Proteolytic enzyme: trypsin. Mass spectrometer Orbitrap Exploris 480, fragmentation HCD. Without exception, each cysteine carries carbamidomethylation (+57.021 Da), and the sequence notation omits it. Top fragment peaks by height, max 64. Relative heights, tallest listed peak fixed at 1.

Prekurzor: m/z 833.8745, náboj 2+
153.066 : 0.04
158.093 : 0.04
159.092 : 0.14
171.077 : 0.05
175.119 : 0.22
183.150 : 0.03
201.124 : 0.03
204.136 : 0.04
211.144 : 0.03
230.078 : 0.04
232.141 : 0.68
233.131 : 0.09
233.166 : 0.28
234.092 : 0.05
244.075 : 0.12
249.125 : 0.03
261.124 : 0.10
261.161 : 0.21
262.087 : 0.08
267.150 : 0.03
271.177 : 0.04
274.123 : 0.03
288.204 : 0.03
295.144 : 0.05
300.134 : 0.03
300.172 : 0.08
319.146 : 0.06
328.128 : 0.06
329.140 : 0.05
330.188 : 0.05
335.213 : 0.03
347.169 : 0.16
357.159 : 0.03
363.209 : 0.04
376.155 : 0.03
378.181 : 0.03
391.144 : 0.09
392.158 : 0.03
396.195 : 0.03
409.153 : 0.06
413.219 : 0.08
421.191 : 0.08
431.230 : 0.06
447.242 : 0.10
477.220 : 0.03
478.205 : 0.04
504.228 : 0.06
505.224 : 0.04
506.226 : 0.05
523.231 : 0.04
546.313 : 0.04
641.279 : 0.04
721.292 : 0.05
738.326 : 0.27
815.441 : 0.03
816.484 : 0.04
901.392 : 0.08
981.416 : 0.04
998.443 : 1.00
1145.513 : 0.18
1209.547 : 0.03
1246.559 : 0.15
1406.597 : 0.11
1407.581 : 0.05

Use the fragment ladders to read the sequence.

With m/z 833.8745 and charge 2+, the precursor has a neutral mass of 1665.734 Da.

The y ladder begins at 19.018 (water plus a proton) and is read from the C-terminus:
y1 175.119: +156.101 = R
y2 232.141: +57.022 = G
y3 347.169: +115.028 = possibly D
y4 478.205: +131.036 = M
y5 641.279: +163.074 = Y
y6 738.326: +97.047 = P
y7 901.392: +163.066 = Y
y8 998.443: +97.051 = P
y9 1145.513: +147.070 = F
y10 1246.559: +101.046 = T
y11 1406.597: +160.038 = C(+57.02)
Delta (MH+ - last y): 260.14 = a gap, perhaps F + L/I

b ions read from the N-terminal end; the starting point is a proton (1.007):
b2 261.161: +260.154 = a gap, perhaps F + L/I
b3 421.191: +160.030 = C(+57.02)

Putting the steps together: <260.154>CTFPYPYM<115.028>GR. This is not a full sequence.

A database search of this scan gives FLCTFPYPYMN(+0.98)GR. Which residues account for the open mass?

260.154 Da is FL, whose residues add up to 260.152.
115.028 Da is N(+0.98), whose residues add up to 115.027.
The whole peptide comes to 1665.732 Da, against 1665.734 measured.

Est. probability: 99%
Peak labels: {"158.09": "y1-NH3", "175.12": "y1", "232.14": "y2", "233.13": "int(PY-CO)", "233.17": "a2", "234.09": "int(CT-CO)", "244.08": "int(CT-H2O)", "249.13": "int(TF)", "261.12": "int(PY)", "261.16": "b2", "262.09": "int(CT)", "274.12": "int(LC)", "347.17": "y3", "391.14": "int(CTF-H2O)", "409.15": "int(CTF)", "421.19": "b3", "478.21": "y4", "504.23": "b4-H2O", "641.28": "y5", "738.33": "y6", "901.39": "y7", "981.42": "y8-NH3", "998.44": "y8", "1145.51": "y9", "1246.56": "y10", "1406.60": "y11"}